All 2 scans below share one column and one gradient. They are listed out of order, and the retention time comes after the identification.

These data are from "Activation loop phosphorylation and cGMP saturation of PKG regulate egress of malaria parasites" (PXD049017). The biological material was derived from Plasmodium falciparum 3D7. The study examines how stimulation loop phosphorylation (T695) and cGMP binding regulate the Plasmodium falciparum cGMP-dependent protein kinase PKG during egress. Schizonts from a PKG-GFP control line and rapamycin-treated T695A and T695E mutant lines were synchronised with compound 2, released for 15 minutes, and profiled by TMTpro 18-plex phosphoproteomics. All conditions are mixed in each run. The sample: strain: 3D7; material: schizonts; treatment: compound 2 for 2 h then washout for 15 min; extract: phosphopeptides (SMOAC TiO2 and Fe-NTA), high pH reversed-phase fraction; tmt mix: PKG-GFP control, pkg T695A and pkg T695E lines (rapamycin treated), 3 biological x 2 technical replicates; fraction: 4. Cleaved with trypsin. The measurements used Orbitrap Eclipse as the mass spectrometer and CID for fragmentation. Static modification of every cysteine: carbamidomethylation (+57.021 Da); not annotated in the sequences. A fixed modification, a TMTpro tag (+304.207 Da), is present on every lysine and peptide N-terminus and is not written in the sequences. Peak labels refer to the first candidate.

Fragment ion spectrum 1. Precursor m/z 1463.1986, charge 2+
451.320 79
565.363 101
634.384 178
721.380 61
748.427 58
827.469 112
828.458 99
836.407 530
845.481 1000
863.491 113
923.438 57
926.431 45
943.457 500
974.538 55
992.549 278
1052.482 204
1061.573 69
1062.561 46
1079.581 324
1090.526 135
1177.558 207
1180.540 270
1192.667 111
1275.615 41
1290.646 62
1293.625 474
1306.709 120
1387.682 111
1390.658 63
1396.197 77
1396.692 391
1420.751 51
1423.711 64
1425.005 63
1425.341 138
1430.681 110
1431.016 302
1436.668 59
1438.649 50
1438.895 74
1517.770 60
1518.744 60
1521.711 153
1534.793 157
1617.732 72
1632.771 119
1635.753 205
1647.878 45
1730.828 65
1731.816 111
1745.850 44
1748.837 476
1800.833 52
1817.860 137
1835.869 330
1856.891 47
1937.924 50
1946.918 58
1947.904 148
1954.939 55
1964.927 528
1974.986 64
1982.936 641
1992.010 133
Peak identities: 451.320 [y1]; 565.363 [y2]; 634.384 [y3-H3PO4]; 721.380 [b4]; 748.427 [y4-H3PO4]; 836.407 [b5]; 845.481 [y5-H3PO4]; 923.438 [b6]; 926.431 [y5-NH3]; 943.457 [y5]; 992.549 [y6-H3PO4]; 1052.482 [b7]; 1079.581 [y7-H3PO4]; 1090.526 [y6]; 1177.558 [y7]; 1180.540 [b8]; 1192.667 [y8-H3PO4]; 1275.615 [b9-H2O]; 1290.646 [y8]; 1293.625 [b9]; 1306.709 [y9-H3PO4]; 1420.751 [y10-H3PO4]; 1521.711 [b11]; 1534.793 [y11-H3PO4]; 1617.732 [b12-H2O]; 1632.771 [y11]; 1635.753 [b12]; 1647.878 [y12-H3PO4]; 1730.828 [b13-H2O]; 1731.816 [b13-NH3]; 1745.850 [y12]; 1748.837 [b13]; 1817.860 [b14-H2O]; 1835.869 [b14]; 1856.891 [y13-NH3]; 1954.939 [a15]; 1964.927 [b15-H2O]; 1982.936 [b15]; 1992.010 [y15-H3PO4]
Peptide: NTSNDSEQINNNLSFPNS(ph)NK
ID confidence: almost certain, 99%
Retention time: 78.5 min

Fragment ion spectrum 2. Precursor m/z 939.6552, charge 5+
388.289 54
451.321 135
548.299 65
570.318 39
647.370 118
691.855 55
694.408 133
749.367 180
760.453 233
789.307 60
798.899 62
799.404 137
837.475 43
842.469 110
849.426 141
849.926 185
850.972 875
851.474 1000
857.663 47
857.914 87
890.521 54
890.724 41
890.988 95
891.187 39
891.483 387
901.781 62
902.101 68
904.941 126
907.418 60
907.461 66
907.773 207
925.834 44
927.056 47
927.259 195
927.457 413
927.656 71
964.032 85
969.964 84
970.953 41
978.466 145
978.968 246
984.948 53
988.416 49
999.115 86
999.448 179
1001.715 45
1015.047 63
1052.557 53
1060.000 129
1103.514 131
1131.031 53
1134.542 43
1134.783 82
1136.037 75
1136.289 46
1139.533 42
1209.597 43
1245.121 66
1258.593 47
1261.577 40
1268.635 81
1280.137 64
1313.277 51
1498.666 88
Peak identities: 451.321 [y1]; 548.299 [b2]; 647.370 [b3]; 691.855 [y9++]; 694.408 [y3]; 749.367 [y10++]; 760.453 [b4]; 798.899 [y11++]; 849.426 [y12++]; 849.926 [y12++ isotope]; 850.972 [b9++]; 851.474 [b9++ isotope]; 890.988 [b10-NH3++]; 904.941 [y13-H2O++]; 969.964 [y14-NH3++]; 978.466 [y14++]; 978.968 [y14++ isotope]; 1052.557 [b6]; 1060.000 [y15++]; 1103.514 [y16++]; 1209.597 [b15++]; 1245.121 [b16++]; 1268.635 [b8]; 1280.137 [b17-NH3++]
Peptide: QDVLYETDKPQTM(ox)DEASYEETVDEDAHHVNEK
ID confidence: almost certain, 98%
Retention time: 79.9 min